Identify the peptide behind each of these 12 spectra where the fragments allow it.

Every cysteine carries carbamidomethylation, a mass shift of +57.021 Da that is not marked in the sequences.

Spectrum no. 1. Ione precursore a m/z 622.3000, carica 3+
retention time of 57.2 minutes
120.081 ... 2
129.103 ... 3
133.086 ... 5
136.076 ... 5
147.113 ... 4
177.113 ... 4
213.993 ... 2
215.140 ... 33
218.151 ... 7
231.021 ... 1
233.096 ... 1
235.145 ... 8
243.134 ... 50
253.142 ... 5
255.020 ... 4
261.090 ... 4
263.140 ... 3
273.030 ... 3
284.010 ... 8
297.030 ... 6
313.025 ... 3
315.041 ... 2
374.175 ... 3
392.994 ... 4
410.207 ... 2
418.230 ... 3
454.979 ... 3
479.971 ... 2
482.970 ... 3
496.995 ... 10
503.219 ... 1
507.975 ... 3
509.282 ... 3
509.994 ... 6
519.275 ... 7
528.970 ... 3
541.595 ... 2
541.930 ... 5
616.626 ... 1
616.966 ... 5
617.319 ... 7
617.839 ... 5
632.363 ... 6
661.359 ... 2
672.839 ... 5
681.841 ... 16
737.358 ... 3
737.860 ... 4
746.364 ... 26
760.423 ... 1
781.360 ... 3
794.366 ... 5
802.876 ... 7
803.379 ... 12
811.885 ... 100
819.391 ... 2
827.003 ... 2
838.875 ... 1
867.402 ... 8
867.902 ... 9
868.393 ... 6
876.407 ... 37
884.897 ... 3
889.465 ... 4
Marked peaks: {"147.113": "y(1)+ +K", "218.151": "y(2)+ +A", "418.230": "y(4)+ +AE", "519.275": "y(5)+ +T", "632.363": "y(6)+ +L", "760.423": "y(7)+ +Q", "889.465": "y(8)+ +E", "509.282": "y(9)++ +K", "617.319": "y(11)++ +TD", "681.841": "y(12)++ +E", "746.364": "y(13)++ +E", "811.885": "y(14)++ +M", "541.595": "y(14)+++", "876.407": "y(15)++ +E", "243.134": "b(2)+ +IE", "374.175": "b(3)+ +M", "503.219": "b(4)+ +E", "129.103": "y(1)-H2O+", "672.839": "y(12)-H2O++", "737.358": "y(13)-H2O++", "737.860": "y(13)-NH3++", "802.876": "y(14)-H2O++", "803.379": "y(14)-NH3++", "867.402": "y(15)-H2O++", "867.902": "y(15)-NH3++", "215.140": "a(2)+", "616.626": "precursor-NH3+++", "233.096": "int EM-CO", "261.090": "int EM"}
Leading candidate: IEMEETDKEQLTAEAK (confident, 99%)
Mods: none
Molecular formula: C77H129N19O32S
Source protein: TNFAIP3-interacting protein 1 (TNIP1, Q15025)
Organism: Homo sapiens
Stretches of unproven order: T6-D7, A13-E14

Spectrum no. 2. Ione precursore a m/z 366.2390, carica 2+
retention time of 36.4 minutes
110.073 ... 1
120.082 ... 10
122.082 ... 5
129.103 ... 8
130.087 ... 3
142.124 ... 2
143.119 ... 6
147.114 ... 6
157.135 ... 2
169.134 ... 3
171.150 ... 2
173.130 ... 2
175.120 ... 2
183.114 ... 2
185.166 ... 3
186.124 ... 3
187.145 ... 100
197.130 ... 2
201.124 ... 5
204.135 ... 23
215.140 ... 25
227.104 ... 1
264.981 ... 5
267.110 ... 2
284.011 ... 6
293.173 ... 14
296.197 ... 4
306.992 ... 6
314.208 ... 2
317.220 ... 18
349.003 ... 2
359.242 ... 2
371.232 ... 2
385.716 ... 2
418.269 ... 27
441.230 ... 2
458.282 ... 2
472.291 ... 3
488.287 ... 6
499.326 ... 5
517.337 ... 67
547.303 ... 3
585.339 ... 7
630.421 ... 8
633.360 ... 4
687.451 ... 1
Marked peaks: {"147.114": "y(1)+ +K", "204.135": "y(2)+ +G", "317.220": "y(3)+ +L", "418.269": "y(4)+ +T", "517.337": "y(5)+ +V", "630.421": "y(6)+ +L", "215.140": "b(2)+ +TL", "314.208": "b(3)+ +V", "129.103": "y(1)-H2O+", "130.087": "y(1)-NH3+", "186.124": "y(2)-H2O+", "201.124": "y(4)-NH3++", "499.326": "y(5)-H2O+", "197.130": "b(2)-H2O+", "296.197": "b(3)-H2O+", "187.145": "a(2)+", "371.232": "int VTLG"}
Leading candidate: TLVTLGK (confident, 99%)
Mods: none
Molecular formula: C33H62N8O10
Source protein: [Pyruvate dehydrogenase (acetyl-transferring)] kinase isozyme 3, mitochondrial (PDK3, Q15120)
Organism: Homo sapiens
Stretches of unproven order: none

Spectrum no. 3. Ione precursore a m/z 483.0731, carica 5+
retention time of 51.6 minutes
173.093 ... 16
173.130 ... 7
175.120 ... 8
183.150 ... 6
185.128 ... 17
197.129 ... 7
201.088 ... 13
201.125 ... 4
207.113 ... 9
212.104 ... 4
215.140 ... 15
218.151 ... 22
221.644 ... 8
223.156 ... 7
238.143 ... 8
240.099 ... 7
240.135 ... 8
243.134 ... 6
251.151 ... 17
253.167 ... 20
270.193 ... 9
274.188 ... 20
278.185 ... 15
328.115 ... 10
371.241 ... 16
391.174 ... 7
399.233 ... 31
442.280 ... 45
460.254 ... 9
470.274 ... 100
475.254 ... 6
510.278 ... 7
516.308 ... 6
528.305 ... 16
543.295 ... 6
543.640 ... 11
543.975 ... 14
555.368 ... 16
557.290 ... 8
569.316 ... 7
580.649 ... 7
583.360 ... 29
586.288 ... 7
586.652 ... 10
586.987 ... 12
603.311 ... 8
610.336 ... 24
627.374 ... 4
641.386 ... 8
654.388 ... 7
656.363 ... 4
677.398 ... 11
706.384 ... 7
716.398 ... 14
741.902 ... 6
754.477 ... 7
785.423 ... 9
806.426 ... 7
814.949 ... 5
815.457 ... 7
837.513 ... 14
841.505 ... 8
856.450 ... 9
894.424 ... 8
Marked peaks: {"218.151": "y(2)+ +AK", "475.254": "y(4)+ +QE", "603.311": "y(5)+ +Q", "716.398": "y(6)+ +L", "814.949": "y(13)++", "543.640": "y(13)+++", "586.652": "y(14)+++ +E", "610.336": "y(15)+++ +A", "270.193": "b(2)+ +LR", "399.233": "b(3)+ +E", "470.274": "b(4)+ +A", "583.360": "b(5)+ +I", "654.388": "b(6)+ +A", "201.125": "y(2)-NH3+", "586.288": "y(5)-NH3+", "253.167": "b(2)-NH3+", "371.241": "a(3)+", "442.280": "a(4)+", "555.368": "a(5)+", "173.093": "int EA-CO", "185.128": "int AI", "201.088": "int EA", "215.140": "int EL-CO", "243.134": "int EL", "543.295": "int EREK", "543.975": "y(13)+++ iso1", "586.987": "y(14)+++ iso1", "815.457": "y(13)++ iso1"}
Leading candidate: LREAIAELEREKEKLQQEAK (confident, 99%)
Mods: none
Molecular formula: C103H179N31O35
Source protein: Plectin (PLEC, Q15149)
Organism: Homo sapiens
Stretches of unproven order: L1-R2, L8-K14, Q17-E18, A19-K20

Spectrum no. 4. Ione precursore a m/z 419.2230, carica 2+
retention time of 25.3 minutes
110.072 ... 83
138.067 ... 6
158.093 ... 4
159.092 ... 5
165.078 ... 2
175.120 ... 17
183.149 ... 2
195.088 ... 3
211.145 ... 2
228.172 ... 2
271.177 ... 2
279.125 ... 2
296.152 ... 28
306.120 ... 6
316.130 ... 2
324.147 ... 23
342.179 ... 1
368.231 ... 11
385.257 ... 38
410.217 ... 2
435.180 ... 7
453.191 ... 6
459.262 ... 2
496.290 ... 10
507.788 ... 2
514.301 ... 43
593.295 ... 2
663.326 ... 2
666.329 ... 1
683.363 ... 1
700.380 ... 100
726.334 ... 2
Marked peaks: {"175.120": "y(1)+ +R", "385.257": "y(3)+ +PL", "514.301": "y(4)+ +E", "700.380": "y(5)+ +W", "324.147": "b(2)+ +HW", "453.191": "b(3)+ +E", "663.326": "b(5)+ +PL", "158.093": "y(1)-NH3+", "271.177": "y(2)-NH3+", "368.231": "y(3)-NH3+", "496.290": "y(4)-H2O+", "342.179": "y(5)-NH3++", "435.180": "b(3)-H2O+", "296.152": "a(2)+", "410.217": "precursor-H2O++", "183.149": "int PL-CO", "211.145": "int PL", "316.130": "int WE", "110.072": "Imm-H", "159.092": "Imm-W"}
Leading candidate: HWEPLR (probable, 90%)
Mods: none
Molecular formula: C39H56N12O9
Stretches of unproven order: P4-L5

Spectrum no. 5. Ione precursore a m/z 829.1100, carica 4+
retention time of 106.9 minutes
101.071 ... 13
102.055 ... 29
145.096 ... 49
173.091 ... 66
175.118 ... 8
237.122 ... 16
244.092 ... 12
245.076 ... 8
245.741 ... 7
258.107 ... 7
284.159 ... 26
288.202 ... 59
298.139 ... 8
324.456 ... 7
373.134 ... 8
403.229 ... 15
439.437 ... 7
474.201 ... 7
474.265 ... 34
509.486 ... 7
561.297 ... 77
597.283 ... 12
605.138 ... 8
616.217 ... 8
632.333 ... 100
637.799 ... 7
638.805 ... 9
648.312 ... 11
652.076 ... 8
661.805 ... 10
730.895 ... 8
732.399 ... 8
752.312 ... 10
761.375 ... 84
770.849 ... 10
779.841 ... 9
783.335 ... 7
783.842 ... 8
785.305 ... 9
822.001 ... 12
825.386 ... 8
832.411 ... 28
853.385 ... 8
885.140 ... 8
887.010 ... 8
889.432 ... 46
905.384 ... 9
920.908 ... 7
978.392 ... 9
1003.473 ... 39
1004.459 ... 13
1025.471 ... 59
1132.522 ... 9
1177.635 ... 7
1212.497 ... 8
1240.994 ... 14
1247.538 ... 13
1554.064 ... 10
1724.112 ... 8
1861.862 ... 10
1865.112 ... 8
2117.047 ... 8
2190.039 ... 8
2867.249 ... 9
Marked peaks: {"175.118": "y(1)+ +R", "288.202": "y(2)+ +L", "403.229": "y(3)+ +D", "474.265": "y(4)+ +A", "561.297": "y(5)+ +S", "632.333": "y(6)+ +A", "761.375": "y(7)+ +E", "832.411": "y(8)+ +A", "889.432": "y(9)+ +G", "1003.473": "y(10)+ +N", "1132.522": "y(11)+ +E", "1247.538": "y(12)+ +D", "173.091": "b(2)+ +TA", "825.386": "b(8)+", "1025.471": "b(10)+ +AE", "597.283": "b(12)++ +PA", "661.805": "b(13)++ +E", "783.335": "b(15)++ +NE", "1212.497": "b(22)++", "1240.994": "b(23)++ +G", "474.201": "b(5)-H2O+", "145.096": "a(2)+", "244.092": "int EN", "245.076": "int DE", "258.107": "int EQ", "298.139": "int AEP", "373.134": "int ENE", "101.071": "Imm-Q", "102.055": "Imm-E", "783.842": "b(15)++ iso1"}
Leading candidate: TAMSTPHVAEPAENEQDEQDENGAEASADLR picked at isotope +1 (probable, 90%)
Mods: none
Molecular formula: C132H206N40O58S
Source protein: Moesin (MSN, P26038)
Organism: Homo sapiens
Stretches of unproven order: T1-A2, M3-V8, A9-E10, P11-A12, N14-E15, Q16-Q19

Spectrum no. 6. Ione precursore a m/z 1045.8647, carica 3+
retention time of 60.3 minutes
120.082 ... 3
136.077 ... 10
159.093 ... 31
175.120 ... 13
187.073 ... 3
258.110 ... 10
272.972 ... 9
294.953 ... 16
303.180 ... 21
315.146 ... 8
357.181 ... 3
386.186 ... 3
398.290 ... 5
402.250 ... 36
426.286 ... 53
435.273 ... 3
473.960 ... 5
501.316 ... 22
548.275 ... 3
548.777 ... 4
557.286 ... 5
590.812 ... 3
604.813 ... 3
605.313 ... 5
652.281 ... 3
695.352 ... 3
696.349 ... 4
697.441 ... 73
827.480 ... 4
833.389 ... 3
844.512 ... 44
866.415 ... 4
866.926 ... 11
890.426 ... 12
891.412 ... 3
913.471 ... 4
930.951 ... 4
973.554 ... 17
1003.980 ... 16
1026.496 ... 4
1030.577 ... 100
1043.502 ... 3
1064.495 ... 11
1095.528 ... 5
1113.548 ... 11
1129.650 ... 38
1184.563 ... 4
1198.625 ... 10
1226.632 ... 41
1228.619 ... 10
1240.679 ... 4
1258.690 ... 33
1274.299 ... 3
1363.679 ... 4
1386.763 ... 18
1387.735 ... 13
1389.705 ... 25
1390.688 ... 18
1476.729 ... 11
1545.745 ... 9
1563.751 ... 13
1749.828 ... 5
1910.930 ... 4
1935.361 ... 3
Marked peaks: {"175.120": "y(1)+ +R", "303.180": "y(2)+ +Q", "402.250": "y(3)+ +V", "501.316": "y(4)+ +V", "697.441": "y(6)+ +PV", "844.512": "y(7)+ +F", "973.554": "y(8)+ +E", "1030.577": "y(9)+ +G", "1129.650": "y(10)+ +V", "1258.690": "y(11)+ +E", "1386.763": "y(12)+ +Q", "426.286": "b(4)+", "1113.548": "b(10)+", "1226.632": "b(11)+ +I", "1389.705": "b(12)+ +Y", "695.352": "b(12)++", "1476.729": "b(13)+ +S", "1563.751": "b(14)+ +S", "1749.828": "b(15)+ +W", "1003.980": "b(17)++ +QE", "827.480": "y(7)-NH3+", "1240.679": "y(11)-H2O+", "1095.528": "b(10)-H2O+", "548.275": "b(10)-H2O++", "604.813": "b(11)-H2O++", "1545.745": "b(14)-H2O+", "866.415": "b(15)-H2O++", "930.951": "b(16)-NH3++", "398.290": "a(4)+", "187.073": "int GE", "258.110": "int QE", "315.146": "int WQ", "357.181": "int QEV", "120.082": "Imm-F", "136.077": "Imm-Y", "159.093": "Imm-W", "548.777": "b(10)-H2O++ iso1", "605.313": "b(11)-H2O++ iso1"}
Leading candidate: RGLVPMEENSIYSSWQEVGEFPVVVQR (confident, 99%)
Mods: none
Molecular formula: C140H215N37O43S
Source protein: Docking protein 3 (DOK3, Q7L591)
Organism: Homo sapiens
Stretches of unproven order: R1-V4, P5-S10, P22-V23

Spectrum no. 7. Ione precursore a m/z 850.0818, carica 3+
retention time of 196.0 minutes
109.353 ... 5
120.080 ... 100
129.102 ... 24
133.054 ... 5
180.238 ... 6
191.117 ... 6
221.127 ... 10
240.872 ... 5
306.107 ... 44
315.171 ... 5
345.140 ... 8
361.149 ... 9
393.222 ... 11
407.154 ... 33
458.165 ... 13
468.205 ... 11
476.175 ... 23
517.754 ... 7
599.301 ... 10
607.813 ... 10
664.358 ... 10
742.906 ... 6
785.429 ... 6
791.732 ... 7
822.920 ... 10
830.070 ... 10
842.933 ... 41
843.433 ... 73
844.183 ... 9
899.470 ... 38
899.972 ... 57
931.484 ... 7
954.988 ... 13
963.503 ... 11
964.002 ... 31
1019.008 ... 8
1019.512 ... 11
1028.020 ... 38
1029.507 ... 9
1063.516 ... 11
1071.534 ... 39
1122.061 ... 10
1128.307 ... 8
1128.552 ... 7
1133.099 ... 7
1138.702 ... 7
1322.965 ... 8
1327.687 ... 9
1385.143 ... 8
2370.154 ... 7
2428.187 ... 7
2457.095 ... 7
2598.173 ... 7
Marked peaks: {"393.222": "y(3)+ +FAR", "607.813": "y(10)++", "1327.687": "y(11)+ +L", "664.358": "y(11)++", "785.429": "y(13)++ +EI", "842.933": "y(14)++ +D", "899.470": "y(15)++ +I", "963.503": "y(16)++ +Q", "1028.020": "y(17)++ +E", "1071.534": "y(18)++ +S", "1122.061": "y(19)++ +T", "306.107": "b(2)+ +[+43.0058]-DF", "407.154": "b(3)+ +T", "599.301": "y(10)-NH3++", "954.988": "y(16)-NH3++", "1019.008": "y(17)-H2O++", "1019.512": "y(17)-NH3++", "476.175": "b(4)-H2O+", "345.140": "int SEQ", "120.080": "Imm-F", "843.433": "y(14)++ iso1", "899.972": "y(15)++ iso1"}
Leading candidate: [+43.0058]-DFTSEQIDEILQNHTEIVFAR (confident, 99%)
Mods: carbamylation on the N-terminus
Molecular formula: C111H170N30O39
Source protein: Sodium/potassium-transporting ATPase subunit alpha-3 (ATP1A3, P13637)
Organism: Homo sapiens
Stretches of unproven order: D1-F2, E9-I10, Q12-V18, F19-R21

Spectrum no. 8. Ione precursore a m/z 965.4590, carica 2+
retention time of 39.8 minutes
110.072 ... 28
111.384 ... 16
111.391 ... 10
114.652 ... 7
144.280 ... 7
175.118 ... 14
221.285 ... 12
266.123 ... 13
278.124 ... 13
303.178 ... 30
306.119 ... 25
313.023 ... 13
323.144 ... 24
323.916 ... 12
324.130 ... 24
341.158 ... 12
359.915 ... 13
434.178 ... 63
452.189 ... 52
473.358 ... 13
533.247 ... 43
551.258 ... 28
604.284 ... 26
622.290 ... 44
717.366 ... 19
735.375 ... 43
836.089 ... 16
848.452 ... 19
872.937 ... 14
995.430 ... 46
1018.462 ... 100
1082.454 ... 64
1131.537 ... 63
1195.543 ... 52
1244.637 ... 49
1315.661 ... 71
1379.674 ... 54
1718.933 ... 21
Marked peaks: {"175.118": "y(1)+ +R", "303.178": "y(2)+ +Q", "995.430": "y(8)+", "1082.454": "y(9)+ +S", "1195.543": "y(10)+ +L", "1379.674": "y(12)+ +AL", "324.130": "b(3)+ +EGH", "452.189": "b(4)+ +Q", "551.258": "b(5)+ +V", "622.290": "b(6)+ +A", "735.375": "b(7)+ +L", "848.452": "b(8)+ +L", "1018.462": "y(9)-CH4SO+", "1244.637": "y(11)-CH4SO+", "1315.661": "y(12)-CH4SO+", "306.119": "b(3)-H2O+", "434.178": "b(4)-H2O+", "533.247": "b(5)-H2O+", "604.284": "b(6)-H2O+", "717.366": "b(7)-H2O+", "266.123": "int HQ", "323.144": "int GHQ", "110.072": "Imm-H"}
Leading candidate: EGHQVALLSGEMM[+15.9949]VEQR (possible, 50%) / EGHQVALLSGEM[+15.9949]MVEQR (possible, 45%)
Localization is not certain.

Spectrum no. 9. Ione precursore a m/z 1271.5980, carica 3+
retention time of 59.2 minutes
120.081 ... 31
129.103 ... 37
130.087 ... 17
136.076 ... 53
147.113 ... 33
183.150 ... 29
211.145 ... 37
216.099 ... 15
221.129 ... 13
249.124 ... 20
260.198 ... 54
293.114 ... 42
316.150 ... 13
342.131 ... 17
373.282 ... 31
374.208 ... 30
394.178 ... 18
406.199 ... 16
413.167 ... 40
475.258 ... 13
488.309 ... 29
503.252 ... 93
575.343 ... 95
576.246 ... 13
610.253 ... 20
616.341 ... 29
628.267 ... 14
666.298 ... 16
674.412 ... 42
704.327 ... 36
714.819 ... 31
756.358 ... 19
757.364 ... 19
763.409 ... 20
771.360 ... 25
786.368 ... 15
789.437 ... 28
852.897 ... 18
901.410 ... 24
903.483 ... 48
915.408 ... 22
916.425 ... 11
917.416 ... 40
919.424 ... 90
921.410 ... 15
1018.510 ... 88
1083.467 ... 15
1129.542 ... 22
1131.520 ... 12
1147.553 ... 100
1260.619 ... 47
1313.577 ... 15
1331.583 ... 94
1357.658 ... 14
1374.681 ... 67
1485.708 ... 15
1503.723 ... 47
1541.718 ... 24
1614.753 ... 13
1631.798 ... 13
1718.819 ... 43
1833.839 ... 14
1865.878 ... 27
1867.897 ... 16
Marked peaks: {"147.113": "y(1)+ +K", "260.198": "y(2)+ +L", "373.282": "y(3)+ +I", "488.309": "y(4)+ +D", "575.343": "y(5)+ +S", "674.412": "y(6)+ +V", "789.437": "y(7)+ +D", "903.483": "y(8)+ +N", "1018.510": "y(9)+ +D", "1147.553": "y(10)+ +E", "1374.681": "y(12)+ +NL", "1503.723": "y(13)+ +E", "1631.798": "y(14)+ +Q", "1718.819": "y(15)+ +S", "1865.878": "y(16)+ +F", "249.124": "b(2)+ +FT", "628.267": "b(5)+ +YSE", "756.358": "b(6)+ +K", "919.424": "b(7)+ +Y", "1331.583": "b(11)+", "666.298": "b(11)++", "714.819": "b(12)++ +P", "1541.718": "b(13)+ +L", "771.360": "b(13)++", "852.897": "b(14)++ +Y", "1833.839": "b(15)+ +E", "917.416": "b(15)++", "129.103": "y(1)-H2O+", "130.087": "y(1)-NH3+", "1129.542": "y(10)-H2O+", "1357.658": "y(12)-NH3+", "1485.708": "y(13)-H2O+", "1614.753": "y(14)-NH3+", "394.178": "b(3)-H2O+", "610.253": "b(5)-H2O+", "901.410": "b(7)-H2O+", "1313.577": "b(11)-H2O+", "221.129": "a(2)+", "183.150": "int PL-CO", "211.145": "int PL", "216.099": "int SQ", "293.114": "int YE", "316.150": "int SDI", "342.131": "int PDE", "374.208": "int PLY", "406.199": "int LYE", "413.167": "int PDEA", "503.252": "int PLYE", "616.341": "int PLYEI", "763.409": "int PLYEIF", "120.081": "Imm-F", "136.076": "Imm-Y", "757.364": "b(6)+ iso1"}
Leading candidate: FTYSEKYPDEAPLYEIFSQENLEDNDVSDILK picked at isotope +1 (probable, 90%)
Mods: none
Molecular formula: C172H251N37O61
Source protein: RWD domain-containing protein 1 (RWDD1, Q9H446)
Organism: Homo sapiens
Stretches of unproven order: F1-T2, Y3-E5, P8-A11, N21-L22

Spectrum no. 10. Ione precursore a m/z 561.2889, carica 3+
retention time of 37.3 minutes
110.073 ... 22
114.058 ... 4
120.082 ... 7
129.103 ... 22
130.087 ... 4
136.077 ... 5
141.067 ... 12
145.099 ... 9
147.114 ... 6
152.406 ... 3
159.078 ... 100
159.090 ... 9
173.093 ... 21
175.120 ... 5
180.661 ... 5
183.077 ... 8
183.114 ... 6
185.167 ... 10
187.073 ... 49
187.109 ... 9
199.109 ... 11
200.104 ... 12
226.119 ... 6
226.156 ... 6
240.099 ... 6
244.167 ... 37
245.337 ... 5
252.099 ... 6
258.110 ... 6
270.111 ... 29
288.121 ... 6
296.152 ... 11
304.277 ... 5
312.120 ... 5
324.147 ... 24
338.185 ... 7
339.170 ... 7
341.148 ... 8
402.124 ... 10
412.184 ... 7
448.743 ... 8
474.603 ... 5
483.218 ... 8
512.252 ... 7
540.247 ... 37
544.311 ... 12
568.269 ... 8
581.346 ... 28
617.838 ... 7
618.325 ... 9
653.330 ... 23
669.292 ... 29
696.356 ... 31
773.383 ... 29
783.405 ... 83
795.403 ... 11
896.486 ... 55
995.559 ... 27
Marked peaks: {"147.114": "y(1)+ +K", "244.167": "y(2)+ +P", "581.346": "y(5)+ +SLH", "783.405": "y(7)+ +SD", "896.486": "y(8)+ +L", "995.559": "y(9)+ +V", "187.073": "b(2)+ +DA", "288.121": "b(3)+ +T", "129.103": "y(1)-H2O+", "130.087": "y(1)-NH3+", "226.156": "y(2)-H2O+", "618.325": "y(11)-NH3++", "270.111": "b(3)-H2O+", "341.148": "b(4)-H2O+", "412.184": "b(5)-H2O+", "669.292": "b(7)-H2O+", "159.078": "a(2)+", "145.099": "int AT-CO", "173.093": "int AT", "258.110": "int Q[+0.9840]Q", "338.185": "int SLH", "110.073": "Imm-H"}
Leading candidate: DATAAQ[+0.9840]QVLSDSLHPK (possible, 55%) / DATAAQQ[+0.9840]VLSDSLHPK (possible, 40%)
Localization is not certain.
Source protein: ELMO domain-containing protein 1 (ELMOD1, Q8N336)
Organism: Homo sapiens

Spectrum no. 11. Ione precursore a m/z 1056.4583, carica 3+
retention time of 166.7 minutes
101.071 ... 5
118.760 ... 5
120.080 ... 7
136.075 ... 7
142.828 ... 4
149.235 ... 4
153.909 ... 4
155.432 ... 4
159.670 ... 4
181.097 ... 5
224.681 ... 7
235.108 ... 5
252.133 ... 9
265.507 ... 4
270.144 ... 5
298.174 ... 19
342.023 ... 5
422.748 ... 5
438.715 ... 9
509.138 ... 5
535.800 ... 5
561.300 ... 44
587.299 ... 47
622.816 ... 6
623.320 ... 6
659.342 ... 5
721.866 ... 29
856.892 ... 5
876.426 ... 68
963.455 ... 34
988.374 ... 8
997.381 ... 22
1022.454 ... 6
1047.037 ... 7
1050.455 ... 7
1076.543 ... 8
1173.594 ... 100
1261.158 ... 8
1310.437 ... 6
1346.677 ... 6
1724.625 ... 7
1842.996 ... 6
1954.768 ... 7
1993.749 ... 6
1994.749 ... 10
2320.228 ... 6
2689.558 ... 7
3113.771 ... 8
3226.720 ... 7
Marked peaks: {"561.300": "y(5)+", "876.426": "y(8)+ +PMS", "438.715": "y(8)++", "963.455": "y(9)+ +S", "1076.543": "y(10)+ +L", "1173.594": "y(11)+ +P", "587.299": "y(11)++", "622.816": "y(12)++ +A", "721.866": "y(14)++ +PT", "1050.455": "precursor-H2O+++", "235.108": "int YA", "252.133": "int PPG", "270.144": "int PTA", "298.174": "int PLS", "101.071": "Imm-Q", "120.080": "Imm-F", "136.075": "Imm-Y", "623.320": "y(12)++ iso1"}
Leading candidate: DCGSQKYAYFNGCSSPTAPLSPMSPPGYK (probable, 90%)
Mods: only the fixed ones
Molecular formula: C138H203N35O45S3
Source protein: Gap junction alpha-1 protein (GJA1, P17302)
Organism: Homo sapiens
Stretches of unproven order: D1-S15, P16-T17, P22-S24, P25-K29

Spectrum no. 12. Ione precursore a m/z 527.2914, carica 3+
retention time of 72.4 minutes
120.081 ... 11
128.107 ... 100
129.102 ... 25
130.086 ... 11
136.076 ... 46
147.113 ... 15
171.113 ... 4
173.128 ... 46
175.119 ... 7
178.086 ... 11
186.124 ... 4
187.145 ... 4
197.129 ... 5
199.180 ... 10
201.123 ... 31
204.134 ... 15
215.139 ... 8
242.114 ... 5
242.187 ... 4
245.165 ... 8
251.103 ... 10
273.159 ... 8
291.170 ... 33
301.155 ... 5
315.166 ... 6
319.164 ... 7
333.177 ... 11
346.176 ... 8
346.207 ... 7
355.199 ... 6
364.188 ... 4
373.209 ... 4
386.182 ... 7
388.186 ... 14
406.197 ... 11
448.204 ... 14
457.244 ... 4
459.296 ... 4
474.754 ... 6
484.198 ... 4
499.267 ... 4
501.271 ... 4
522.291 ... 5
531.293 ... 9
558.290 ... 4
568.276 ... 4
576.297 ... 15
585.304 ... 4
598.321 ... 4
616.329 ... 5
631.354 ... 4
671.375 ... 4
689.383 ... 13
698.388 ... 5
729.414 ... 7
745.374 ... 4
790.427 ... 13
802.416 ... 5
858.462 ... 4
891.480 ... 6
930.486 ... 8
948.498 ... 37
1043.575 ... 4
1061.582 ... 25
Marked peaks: {"147.113": "y(1)+ +K", "204.134": "y(2)+ +G", "333.177": "y(3)+ +E", "448.204": "y(4)+ +D", "576.297": "y(5)+ +K", "948.498": "y(9)+", "474.754": "y(9)++", "1061.582": "y(10)+ +L", "531.293": "y(10)++", "631.354": "y(12)++ +SI", "319.164": "b(2)+ +[+42.0106]-LY", "406.197": "b(3)+ +S", "689.383": "b(6)+ +ILG", "790.427": "b(7)+ +T", "891.480": "b(8)+ +T", "129.102": "y(1)-H2O+", "130.086": "y(1)-NH3+", "186.124": "y(2)-H2O+", "315.166": "y(3)-H2O+", "558.290": "y(5)-H2O+", "930.486": "y(9)-H2O+", "1043.575": "y(10)-H2O+", "522.291": "y(10)-H2O++", "301.155": "b(2)-H2O+", "388.186": "b(3)-H2O+", "501.271": "b(4)-H2O+", "671.375": "b(6)-H2O+", "128.107": "a(1)+", "291.170": "a(2)+", "171.113": "int LG", "173.128": "int SI-CO", "187.145": "int TL-CO", "197.129": "int TL-H2O", "201.123": "int SI", "215.139": "int TL", "242.187": "int LK", "251.103": "int YS", "346.176": "int YSI-H2O", "364.188": "int YSI", "373.209": "int LGTT", "136.076": "Imm-Y"}
Leading candidate: [+42.0106]-LYSILGTTLKDEGK (confident, 99%)
Mods: acetylation on the N-terminus
Molecular formula: C71H118N16O24
Source protein: WD repeat-containing protein 1 (WDR1, O75083)
Organism: Homo sapiens
Stretches of unproven order: L1-Y2

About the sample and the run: The sample was sourced from Homo sapiens. Protease used: trypsin. The data were collected using HCD fragmentation.